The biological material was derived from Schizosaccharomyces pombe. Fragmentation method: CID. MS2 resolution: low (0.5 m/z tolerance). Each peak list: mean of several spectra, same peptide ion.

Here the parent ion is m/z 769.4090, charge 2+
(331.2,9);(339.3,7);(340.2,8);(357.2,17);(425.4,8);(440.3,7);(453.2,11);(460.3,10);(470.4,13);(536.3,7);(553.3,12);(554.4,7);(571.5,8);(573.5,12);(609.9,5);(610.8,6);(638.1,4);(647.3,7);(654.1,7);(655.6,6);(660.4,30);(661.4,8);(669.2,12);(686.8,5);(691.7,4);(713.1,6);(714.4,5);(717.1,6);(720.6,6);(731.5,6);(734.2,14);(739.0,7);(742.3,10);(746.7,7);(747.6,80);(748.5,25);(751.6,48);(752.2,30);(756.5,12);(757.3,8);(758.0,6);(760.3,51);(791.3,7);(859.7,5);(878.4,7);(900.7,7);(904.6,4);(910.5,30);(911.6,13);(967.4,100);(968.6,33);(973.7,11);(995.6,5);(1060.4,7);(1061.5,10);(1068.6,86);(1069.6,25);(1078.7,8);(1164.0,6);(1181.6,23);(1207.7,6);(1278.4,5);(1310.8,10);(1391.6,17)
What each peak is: y3 at 331.2; y4 at 460.3; y5 at 573.5; y6 at 660.4; y7 at 747.6; y8 at 910.5; y9 at 967.4; y10 at 1068.6; y11 at 1181.6; y12 at 1310.8; y13(2+) at 713.1; b3 at 357.2; b4 at 470.4; b5 at 571.5; b7 at 791.3; b8 at 878.4; b10 at 1078.7; b11 at 1207.7; b13 at 1391.6; b3-H2O at 339.3; b3-NH3 at 340.2; b4-NH3 at 453.2; b5-H2O at 553.3; b10-NH3 at 1061.5; prec-H2O(2+) at 760.3; y6 isotope at 661.4; y7 isotope at 748.5; y8 isotope at 911.6; y9 isotope at 968.6; y10 isotope at 1069.6
Possible sequences:
#1 LNELTGYSSIEALK: near certain, 99%
Intensity explained: 69% | Bond coverage: 12 of 13 | Residues the ladder does not order: A12-L13